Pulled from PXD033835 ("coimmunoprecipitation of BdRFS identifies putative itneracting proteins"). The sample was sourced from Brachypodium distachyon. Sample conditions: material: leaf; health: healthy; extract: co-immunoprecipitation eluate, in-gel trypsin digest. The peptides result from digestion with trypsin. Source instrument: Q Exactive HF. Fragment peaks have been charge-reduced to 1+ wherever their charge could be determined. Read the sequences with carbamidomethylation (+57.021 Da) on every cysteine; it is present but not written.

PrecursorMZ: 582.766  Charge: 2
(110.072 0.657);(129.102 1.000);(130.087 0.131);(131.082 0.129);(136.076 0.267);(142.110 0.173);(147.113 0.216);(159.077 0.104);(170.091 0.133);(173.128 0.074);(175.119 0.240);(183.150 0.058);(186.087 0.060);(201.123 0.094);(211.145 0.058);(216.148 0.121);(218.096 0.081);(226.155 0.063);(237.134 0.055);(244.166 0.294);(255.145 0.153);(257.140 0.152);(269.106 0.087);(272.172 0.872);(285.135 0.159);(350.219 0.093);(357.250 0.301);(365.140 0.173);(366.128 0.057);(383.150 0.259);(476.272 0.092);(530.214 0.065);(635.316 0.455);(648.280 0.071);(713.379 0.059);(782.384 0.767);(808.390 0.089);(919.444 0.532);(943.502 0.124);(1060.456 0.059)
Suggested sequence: NMHFYAEPR
How sure: 0.99
Other contenders: none close
Mods: none
Chemical formula: C52H73N15O14S
Monoisotopic mass: 1163.5182 Da
Explained intensity: 57%
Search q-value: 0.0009
From protein: NAD-dependent epimerase/dehydratase domain-containing protein (LOC100829026, I1H2M6)
Position in protein: 330-338
Organism: Brachypodium distachyon
Precursor neutral mass: 1163.517 Da
Order taken from the database: N1-M2, Y5-E7
Peak labels: {"immonium H": 110.072, "immonium Y": 136.076, "y1": 175.119, "a2": 218.096, "y2-NH3": 255.145, "internal-HF-CO": 257.140, "internal-MH": 269.106, "y2": 272.172, "internal-HF": 285.135, "b3-H2O": 365.140, "b3": 383.150, "b4": 530.214, "y5": 635.316, "y6": 782.384, "y7": 919.444}